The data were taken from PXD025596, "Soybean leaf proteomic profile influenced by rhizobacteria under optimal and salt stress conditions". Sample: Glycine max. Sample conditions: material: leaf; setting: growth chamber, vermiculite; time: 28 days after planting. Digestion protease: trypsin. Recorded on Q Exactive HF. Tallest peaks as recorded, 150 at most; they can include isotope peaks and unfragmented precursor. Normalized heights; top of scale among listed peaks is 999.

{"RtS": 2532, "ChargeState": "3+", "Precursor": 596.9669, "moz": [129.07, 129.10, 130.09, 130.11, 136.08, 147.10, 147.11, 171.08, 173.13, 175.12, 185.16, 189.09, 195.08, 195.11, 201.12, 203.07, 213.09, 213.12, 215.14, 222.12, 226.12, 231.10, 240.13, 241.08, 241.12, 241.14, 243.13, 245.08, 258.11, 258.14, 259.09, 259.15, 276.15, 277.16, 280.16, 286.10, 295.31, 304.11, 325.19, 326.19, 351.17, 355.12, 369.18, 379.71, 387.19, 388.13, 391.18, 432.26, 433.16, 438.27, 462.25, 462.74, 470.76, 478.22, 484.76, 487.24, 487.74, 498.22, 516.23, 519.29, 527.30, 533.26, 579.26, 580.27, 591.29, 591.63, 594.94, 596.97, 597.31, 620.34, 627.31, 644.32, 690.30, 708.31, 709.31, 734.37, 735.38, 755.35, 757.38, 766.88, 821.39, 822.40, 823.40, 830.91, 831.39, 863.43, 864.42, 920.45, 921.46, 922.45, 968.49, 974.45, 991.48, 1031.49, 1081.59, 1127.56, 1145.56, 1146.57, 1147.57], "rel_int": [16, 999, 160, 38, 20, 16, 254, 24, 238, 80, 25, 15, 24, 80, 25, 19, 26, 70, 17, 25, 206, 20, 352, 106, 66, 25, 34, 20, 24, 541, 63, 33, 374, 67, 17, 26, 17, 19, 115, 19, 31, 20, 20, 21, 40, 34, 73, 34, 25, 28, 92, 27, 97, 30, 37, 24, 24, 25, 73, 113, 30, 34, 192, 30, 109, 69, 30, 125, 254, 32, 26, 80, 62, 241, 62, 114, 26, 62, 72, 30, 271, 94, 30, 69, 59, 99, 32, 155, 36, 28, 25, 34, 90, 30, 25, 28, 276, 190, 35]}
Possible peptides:
1. KEEEKPQVIETSDEK - 0.99
PTMs: none
Formula: C75H125N19O31
Residues whose order the peaks leave open: P6-Q7
Interpreted peaks:
- y1-H2O, 129.10
- b2, 258.14
- y2, 276.15
- b2-H2O, 240.13
- y10, 1145.56
- y7, 821.39
- y1, 147.11
- y6, 708.31
- int PQ, 226.12
- y5, 579.26
- y10 isotope, 1146.57
- y1-NH3, 130.09
- y8, 920.45
- parent³⁺, 596.97
- int PQV, 325.19
- parent-NH3³⁺, 591.29
- int EE-H2O, 241.08
- y7 isotope, 822.40
- b5, 644.32
- y3, 391.18
- b4, 516.23
- b13²⁺, 757.38
- parent-NH3³⁺ isotope, 591.63
- y14²⁺, 830.91
- y2 isotope, 277.16
- b2-NH3, 241.12
- int EE, 259.09
- y6-H2O, 690.30
- y6 isotope, 709.31
- b3, 387.19
- y1-H2O isotope, 130.11
- b8²⁺, 484.76
- y8 isotope, 921.46
- y10 2nd isotope, 1147.57
- int IE, 243.13
- int EEE, 388.13
- b2 isotope, 259.15
- y9-NH3, 1031.49
- y5 isotope, 580.27
- y4, 478.22
- y7 2nd isotope, 823.40
- int PQVI, 438.27
- y10-H2O, 1127.56
- b5-NH3, 627.31
- int TSD-H2O, 286.10
- b9, 1081.59
- b4-H2O, 498.22
- b8, 968.49
- int ETSD, 433.16
- b2-H2O isotope, 241.14
- int TS-H2O, 171.08
- b3-H2O, 369.18
- int DE, 245.08
- y4-NH3²⁺, 231.10
- int SD, 203.07
- int TSD, 304.11
- int IE-CO, 215.14
- int TS, 189.09